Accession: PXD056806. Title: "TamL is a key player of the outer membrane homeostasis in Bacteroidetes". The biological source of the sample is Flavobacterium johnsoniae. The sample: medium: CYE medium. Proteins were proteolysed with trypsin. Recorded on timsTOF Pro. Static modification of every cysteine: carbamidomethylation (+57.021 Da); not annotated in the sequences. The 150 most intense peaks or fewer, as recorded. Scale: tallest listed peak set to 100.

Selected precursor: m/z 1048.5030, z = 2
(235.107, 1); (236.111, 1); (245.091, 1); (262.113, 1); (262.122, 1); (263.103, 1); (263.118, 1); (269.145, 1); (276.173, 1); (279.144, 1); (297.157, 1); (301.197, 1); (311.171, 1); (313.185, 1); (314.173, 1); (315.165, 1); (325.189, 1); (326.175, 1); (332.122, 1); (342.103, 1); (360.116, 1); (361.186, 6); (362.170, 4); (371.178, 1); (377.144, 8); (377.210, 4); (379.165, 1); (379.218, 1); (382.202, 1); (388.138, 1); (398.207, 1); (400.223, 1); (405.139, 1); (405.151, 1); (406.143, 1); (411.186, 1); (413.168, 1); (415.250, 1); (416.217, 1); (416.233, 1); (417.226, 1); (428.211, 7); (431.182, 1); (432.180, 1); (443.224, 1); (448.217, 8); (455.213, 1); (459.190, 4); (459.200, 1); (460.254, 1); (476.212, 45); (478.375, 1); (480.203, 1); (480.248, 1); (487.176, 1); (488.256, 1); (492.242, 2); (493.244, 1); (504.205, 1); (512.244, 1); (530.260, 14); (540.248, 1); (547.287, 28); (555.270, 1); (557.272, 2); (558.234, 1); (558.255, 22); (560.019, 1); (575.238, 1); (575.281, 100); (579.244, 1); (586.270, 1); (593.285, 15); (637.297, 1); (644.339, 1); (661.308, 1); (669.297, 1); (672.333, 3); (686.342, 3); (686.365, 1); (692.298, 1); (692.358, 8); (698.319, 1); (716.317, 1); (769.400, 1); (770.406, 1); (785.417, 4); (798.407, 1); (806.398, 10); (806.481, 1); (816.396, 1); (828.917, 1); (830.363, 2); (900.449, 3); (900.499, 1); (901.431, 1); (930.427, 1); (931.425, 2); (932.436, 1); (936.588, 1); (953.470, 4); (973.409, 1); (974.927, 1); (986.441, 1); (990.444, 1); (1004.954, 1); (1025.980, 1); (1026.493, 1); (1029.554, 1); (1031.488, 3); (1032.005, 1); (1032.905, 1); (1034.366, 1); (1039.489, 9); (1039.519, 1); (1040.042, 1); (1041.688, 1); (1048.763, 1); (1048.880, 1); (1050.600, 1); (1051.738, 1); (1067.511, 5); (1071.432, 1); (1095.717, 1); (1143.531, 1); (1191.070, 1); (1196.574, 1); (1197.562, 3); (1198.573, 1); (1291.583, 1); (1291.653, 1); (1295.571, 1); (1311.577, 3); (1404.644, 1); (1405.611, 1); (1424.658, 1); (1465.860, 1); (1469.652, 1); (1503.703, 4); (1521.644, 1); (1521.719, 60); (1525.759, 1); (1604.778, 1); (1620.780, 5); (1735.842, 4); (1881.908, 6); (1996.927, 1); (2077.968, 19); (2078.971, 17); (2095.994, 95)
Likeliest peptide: VDFNVPLDENFNVTDTTR, 0.99
Molecular formula: C91H138N24O33; Precursor error: +2.7 ppm; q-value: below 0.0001; From protein: Phosphoglycerate kinase (pgk, A0A1M6PP41); Position in protein: 18-35; Neutral mass: 2094.991 Da; Order taken from the database: T16-R18
Explained peaks: 377.21 is y3 | 492.24 is y4 | 593.29 is y5 | 692.36 is y6 | 806.40 is y7 | 953.47 is y8 | 1067.51 is y9 | 1311.58 is y11 | 1424.66 is y12 | 1521.72 is y13 | 1620.78 is y14 | 1881.91 is y16 | 1996.93 is y17 | 362.17 is b3 | 476.21 is b4 | 575.28 is b5 | 672.33 is b6 | 785.42 is b7 | 900.45 is b8 | 1143.53 is b10 | 1404.64 is b12 | 1503.70 is b13 | 990.44 is y17-NH3^2 | 459.19 is b4-NH3 | 557.27 is b5-H2O | 558.26 is b5-NH3 | 448.22 is a4 | 547.29 is a5 | 644.34 is a6 | 1039.49 is p-H2O^2 | 2095.99 is p | 235.11 is int DF-CO | 263.10 is int DF | 297.16 is int NVT-H2O | 311.17 is int NVP | 315.17 is int NVT | 361.19 is int FNV | 377.14 is int DFN | 455.21 is int PLDE | 493.24 is y4 M+1